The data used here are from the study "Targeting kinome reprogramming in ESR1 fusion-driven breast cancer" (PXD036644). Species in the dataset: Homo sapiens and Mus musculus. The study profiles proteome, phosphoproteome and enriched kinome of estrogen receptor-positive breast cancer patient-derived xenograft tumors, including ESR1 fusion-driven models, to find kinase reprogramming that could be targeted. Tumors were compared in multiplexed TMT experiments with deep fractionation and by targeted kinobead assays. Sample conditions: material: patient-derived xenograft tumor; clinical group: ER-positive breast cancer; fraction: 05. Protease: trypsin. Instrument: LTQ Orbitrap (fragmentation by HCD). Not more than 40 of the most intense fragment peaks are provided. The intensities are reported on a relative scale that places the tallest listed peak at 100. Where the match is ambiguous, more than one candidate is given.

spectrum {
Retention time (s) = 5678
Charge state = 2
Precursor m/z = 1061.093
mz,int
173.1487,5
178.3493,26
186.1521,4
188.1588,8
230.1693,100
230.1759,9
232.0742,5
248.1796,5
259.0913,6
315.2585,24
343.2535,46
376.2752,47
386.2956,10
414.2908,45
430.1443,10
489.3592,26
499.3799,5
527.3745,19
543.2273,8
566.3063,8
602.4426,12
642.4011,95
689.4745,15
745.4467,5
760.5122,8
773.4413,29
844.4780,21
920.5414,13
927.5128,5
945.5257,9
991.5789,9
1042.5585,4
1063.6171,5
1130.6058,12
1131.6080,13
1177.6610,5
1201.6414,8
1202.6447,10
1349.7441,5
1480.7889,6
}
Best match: [TMT6plex]-LALDMATNAAC[Carbamidomethyl]ASLLK[TMT6plex]
Confidence in the match: confident
Share of listed intensity explained: 84%; Bond coverage: 14 of 15; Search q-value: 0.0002; Source protein: Osteoclast-stimulating factor 1 (Ostf1, Q62422)
Annotation: {"y1": 376.2752, "y2": 489.3592, "y3": 602.4426, "y4": 689.4745, "y5": 760.5122, "y6": 920.5414, "y7": 991.5789, "b1": 343.2535, "b2": 414.2908, "b3": 527.3745, "b4": 642.4011, "b5": 773.4413, "b6": 844.4780, "b7": 945.5257, "b9": 1130.6058, "b10": 1201.6414, "b7-H2O": 927.5128, "a1": 315.2585, "a2": 386.2956, "a3": 499.3799, "a5": 745.4467, "internal AC[Carbamidomethyl]": 232.0742, "intact tag": 230.1693, "b9 iso1": 1131.6080, "b10 iso1": 1202.6447}